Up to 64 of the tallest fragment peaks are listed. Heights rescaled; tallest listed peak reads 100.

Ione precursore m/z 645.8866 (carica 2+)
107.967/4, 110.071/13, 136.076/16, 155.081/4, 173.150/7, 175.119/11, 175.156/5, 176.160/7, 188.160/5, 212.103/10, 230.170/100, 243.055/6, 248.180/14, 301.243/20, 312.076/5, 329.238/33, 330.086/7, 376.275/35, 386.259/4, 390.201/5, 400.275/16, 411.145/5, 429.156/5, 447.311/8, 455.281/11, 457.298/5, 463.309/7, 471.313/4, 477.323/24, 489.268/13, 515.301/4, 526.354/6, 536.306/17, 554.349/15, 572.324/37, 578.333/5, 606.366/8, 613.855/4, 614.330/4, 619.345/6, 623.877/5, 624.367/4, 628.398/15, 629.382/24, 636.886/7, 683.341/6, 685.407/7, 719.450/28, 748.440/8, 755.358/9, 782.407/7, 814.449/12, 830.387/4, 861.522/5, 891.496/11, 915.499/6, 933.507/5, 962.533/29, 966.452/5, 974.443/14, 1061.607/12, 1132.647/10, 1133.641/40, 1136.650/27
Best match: [TMT6plex]-VAGN[Deamidated]LETK[TMT6plex], probability 99%
Modified residues: a TMT 6/10/11-plex tag on the N-terminus, deamidation on N4 and a TMT 6/10/11-plex tag on K8 | Chemical formula: C51[13C]8H101N11[15N]2O18 | Monoisotopic mass: 1289.7597 Da | Mass error: -0.8 ppm | Backbone bonds with an ion: 7 of 7 | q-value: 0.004 | From protein: Voltage-dependent anion-selective channel (D9IG67) | Residues: 53-60 | Neutral mass: 1289.759 Da | Order not shown by the fragments: none
Fragment annotation:
mz,ion
230.170,whole tag
301.243,a1
329.238,b1
376.275,y1
400.275,b2
457.298,b3
477.323,y2
572.324,b4
606.366,y3
636.886,parent-H2O^2+
685.407,b5
719.450,y4
814.449,b6
891.496,y6
915.499,b7
962.533,y7

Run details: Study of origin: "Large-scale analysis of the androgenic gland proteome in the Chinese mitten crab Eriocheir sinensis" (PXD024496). organism=Eriocheir sinensis. Enzymatic digestion was performed using trypsin. How were the spectra acquired? On Q Exactive HF, using HCD.